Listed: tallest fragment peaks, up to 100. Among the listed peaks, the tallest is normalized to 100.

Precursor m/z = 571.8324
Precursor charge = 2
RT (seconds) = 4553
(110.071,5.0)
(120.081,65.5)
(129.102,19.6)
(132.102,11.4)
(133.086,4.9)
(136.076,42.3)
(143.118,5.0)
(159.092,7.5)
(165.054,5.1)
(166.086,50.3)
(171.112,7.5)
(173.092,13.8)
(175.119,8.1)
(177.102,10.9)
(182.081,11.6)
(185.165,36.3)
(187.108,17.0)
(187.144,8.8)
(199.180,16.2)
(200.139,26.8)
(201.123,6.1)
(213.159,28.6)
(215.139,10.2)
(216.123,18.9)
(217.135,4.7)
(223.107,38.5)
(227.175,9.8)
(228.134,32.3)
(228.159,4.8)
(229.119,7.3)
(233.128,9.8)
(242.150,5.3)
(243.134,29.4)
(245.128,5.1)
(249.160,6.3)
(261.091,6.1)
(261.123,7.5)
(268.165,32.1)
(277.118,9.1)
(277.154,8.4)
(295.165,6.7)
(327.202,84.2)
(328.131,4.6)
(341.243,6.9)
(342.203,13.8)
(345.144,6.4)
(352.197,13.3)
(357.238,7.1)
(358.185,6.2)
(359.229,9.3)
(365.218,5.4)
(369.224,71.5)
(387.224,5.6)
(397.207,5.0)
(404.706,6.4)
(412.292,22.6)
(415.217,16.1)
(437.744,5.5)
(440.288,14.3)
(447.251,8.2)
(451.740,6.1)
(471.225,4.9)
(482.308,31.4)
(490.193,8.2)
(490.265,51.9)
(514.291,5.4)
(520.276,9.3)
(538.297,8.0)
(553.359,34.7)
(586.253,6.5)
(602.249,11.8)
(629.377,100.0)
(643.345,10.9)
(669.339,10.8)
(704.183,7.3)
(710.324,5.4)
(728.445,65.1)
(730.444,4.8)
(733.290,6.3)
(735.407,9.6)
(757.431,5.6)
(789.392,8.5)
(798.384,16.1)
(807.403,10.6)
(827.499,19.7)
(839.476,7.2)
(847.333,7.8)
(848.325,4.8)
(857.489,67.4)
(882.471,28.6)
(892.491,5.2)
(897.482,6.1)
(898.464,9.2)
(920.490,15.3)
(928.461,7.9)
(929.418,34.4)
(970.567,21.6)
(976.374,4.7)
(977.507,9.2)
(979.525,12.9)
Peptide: ATIEVFLPPR
Confidence: secure
Not ruled out: nothing close
Formula: C54H87N13O14 | Matched intensity: 33% | Protein's organism: Homo sapiens | Observed mass: 1141.650 Da | Order not shown by the fragments: A1-T2
Fragment assignments: 175.119 = y1 +R, 369.224 = y3 +PP, 482.308 = y4 +L, 629.377 = y5 +F, 728.445 = y6 +V, 857.489 = y7 +E, 970.567 = y8 +I, 173.092 = b2 +AT, 415.217 = b4 +IE, 514.291 = b5 +V, 352.197 = y3-NH3, 839.476 = y7-H2O, 268.165 = b3-H2O, 397.207 = b4-H2O, 643.345 = b6-H2O, 387.224 = a4, 342.203 = IEV internal, 120.081 = immonium F

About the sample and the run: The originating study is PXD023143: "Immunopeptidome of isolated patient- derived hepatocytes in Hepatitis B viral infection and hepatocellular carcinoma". The origin of the sample is Homo sapiens. Recorded for this sample: extract: HLA-I bound peptides (immunoprecipitation). The peptides went into the measurement without being digested by a protease. Tandem mass spectra were obtained on Orbitrap Fusion Lumos by means of HCD fragmentation.